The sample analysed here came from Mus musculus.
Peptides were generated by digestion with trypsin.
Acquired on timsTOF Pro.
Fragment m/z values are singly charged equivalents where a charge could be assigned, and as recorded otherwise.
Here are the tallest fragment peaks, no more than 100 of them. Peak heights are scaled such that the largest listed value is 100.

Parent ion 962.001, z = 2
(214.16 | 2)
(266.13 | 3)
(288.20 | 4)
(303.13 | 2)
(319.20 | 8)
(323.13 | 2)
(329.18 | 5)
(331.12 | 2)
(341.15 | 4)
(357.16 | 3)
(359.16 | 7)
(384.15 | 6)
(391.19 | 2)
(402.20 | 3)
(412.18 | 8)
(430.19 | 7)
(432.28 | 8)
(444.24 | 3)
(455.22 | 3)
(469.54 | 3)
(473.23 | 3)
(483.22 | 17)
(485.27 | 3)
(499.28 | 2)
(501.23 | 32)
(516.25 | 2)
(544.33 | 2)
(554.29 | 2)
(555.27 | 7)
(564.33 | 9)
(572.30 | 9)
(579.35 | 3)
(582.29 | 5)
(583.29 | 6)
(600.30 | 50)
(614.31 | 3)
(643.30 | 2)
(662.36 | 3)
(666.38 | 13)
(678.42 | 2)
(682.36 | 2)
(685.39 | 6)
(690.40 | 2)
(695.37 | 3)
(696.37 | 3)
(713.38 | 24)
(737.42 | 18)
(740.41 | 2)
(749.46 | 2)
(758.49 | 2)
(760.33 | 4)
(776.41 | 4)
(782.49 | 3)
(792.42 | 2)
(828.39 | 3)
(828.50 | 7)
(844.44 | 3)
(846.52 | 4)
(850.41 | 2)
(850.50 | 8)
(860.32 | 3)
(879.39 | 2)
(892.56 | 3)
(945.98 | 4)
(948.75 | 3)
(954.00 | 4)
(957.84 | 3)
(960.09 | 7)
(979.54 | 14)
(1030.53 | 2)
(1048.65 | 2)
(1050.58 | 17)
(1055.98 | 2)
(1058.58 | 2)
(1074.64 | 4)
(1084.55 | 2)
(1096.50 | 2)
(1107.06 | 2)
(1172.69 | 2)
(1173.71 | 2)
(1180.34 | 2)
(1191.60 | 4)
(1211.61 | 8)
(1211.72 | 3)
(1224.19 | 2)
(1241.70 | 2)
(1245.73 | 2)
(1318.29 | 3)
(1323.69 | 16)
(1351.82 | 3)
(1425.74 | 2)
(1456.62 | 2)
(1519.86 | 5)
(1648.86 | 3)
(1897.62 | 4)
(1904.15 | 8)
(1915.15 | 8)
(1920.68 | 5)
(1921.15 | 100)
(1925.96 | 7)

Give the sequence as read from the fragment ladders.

Neutral precursor mass: 1921.987 Da, from m/z 962.001 at charge 2+.

The y ions, taken from the C-terminus, build up from water plus a proton (19.018):
y 319.20: +300.18 = residues left unassigned
y 432.28: +113.08 = L/I
y 579.35: +147.07 = F
y 666.38: +87.03 = S
y 737.42: +71.04 = A
y 850.50: +113.08 = L/I
y 979.54: +129.04 = E
y 1050.58: +71.04 = A
y 1323.69: +273.11 = a gap that could be C(+57.02) + L/I, or S + W
The whole peptide (MH+) lies 599.30 above the last y ion, matching residues left unassigned

Take a proton (1.007) as the start and read the b series from the N-terminus:
b 359.16: +358.15 = residues left unassigned
b 430.19: +71.03 = A
b 501.23: +71.04 = A
b 600.30: +99.07 = V
b 713.38: +113.08 = L/I

Joining the ladders at b 713.38 and y 1050.58: 160.04 = C(+57.02)

What the steps support is [gap 358.15]AAVLC[+57.0215]AELASFL[gap 300.18]; they leave the rest open. Read L as L or I.

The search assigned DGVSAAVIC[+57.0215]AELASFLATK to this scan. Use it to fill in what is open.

358.15 Da is DGVS, whose residues add up to 358.149.
300.18 Da is ATK, whose residues add up to 300.180.
Whole peptide: calculated 1921.982 Da, measured 1921.987.

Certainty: near certain, 99%
Explained peaks: 319.20 (y3); 329.18 (int(VSAA)); 341.15 (b4-H2O); 359.16 (b4); 402.20 (a5); 412.18 (b5-H2O); 430.19 (b5); 432.28 (y4); 473.23 (a6); 483.22 (b6-H2O); 501.23 (b6); 572.30 (a7); 579.35 (y5); 582.29 (b7-H2O); 600.30 (b7); 666.38 (y6); 685.39 (a8); 695.37 (b8-H2O); 713.38 (b8); 737.42 (y7); 850.50 (y8); 979.54 (y9); 1050.58 (y10); 1323.69 (y12)